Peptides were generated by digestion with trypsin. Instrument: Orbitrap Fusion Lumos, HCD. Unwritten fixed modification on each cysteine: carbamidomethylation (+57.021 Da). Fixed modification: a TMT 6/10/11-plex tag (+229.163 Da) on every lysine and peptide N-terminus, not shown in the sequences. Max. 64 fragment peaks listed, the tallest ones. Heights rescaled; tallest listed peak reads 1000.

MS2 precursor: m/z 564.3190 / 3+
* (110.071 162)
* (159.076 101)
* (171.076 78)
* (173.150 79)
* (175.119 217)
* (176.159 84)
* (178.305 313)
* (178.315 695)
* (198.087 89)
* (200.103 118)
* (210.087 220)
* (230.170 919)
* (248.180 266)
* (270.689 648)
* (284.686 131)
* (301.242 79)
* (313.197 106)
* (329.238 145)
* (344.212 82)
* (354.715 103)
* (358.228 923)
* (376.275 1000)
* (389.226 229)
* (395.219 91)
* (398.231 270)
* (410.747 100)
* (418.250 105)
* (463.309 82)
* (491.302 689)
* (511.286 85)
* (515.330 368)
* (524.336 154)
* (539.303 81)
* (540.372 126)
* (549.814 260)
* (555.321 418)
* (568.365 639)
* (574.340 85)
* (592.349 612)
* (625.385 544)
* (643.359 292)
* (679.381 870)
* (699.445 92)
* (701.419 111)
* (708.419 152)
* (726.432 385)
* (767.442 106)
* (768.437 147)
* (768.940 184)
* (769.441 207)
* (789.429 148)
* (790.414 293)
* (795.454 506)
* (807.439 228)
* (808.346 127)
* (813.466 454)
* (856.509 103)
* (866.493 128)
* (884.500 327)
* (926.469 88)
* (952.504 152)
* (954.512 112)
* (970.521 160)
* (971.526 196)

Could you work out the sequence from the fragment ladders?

Precursor neutral mass is 1689.935 Da (m/z 564.3190, charge state 3+).

The y ions, taken from the C-terminus, build up from water plus a proton (19.018):
y1 376.275: +357.257 = K(+229.16)
y2 491.302: +115.027 = D
y3 592.349: +101.047 = T
y4 679.381: +87.032 = S
y5 807.439: +128.058 = Q
From the final y ion to the whole peptide (MH+): 883.50 = a gap that this step does not resolve

The b series goes from the N-terminus, and its starting value is a proton (1.007):
b1 358.228: +357.221 = Q with the terminal +229.16
b3 568.365: +210.137 = a gap, perhaps L/I + P
b4 625.385: +57.020 = G
b5 726.432: +101.047 = T
b6 813.466: +87.034 = S
b7 884.500: +71.034 = A

Partial sequence: Q[210.137]GTSAQSTDK.

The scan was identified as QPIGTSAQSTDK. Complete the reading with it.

The gap of 210.137 is PI, calculated 210.137.
Its calculated mass is 1689.930 Da, and the precursor gives 1689.935.

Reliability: secure, 99%
Annotation: 159.076 is internal GT, 200.103 is internal AQ, 230.170 is cleaved tag, 358.228 is b1+, 376.275 is y1+, 395.219 is y5-H2O++, 491.302 is y2+, 540.372 is a3+, 568.365 is b3+, 574.340 is y3-H2O+, 592.349 is y3+, 625.385 is b4+, 679.381 is y4+, 708.419 is b5-H2O+, 726.432 is b5+, 789.429 is y5-H2O+, 790.414 is y5-NH3+, 795.454 is b6-H2O+, 807.439 is y5+, 813.466 is b6+, 856.509 is a7+, 866.493 is b7-H2O+, 884.500 is b7+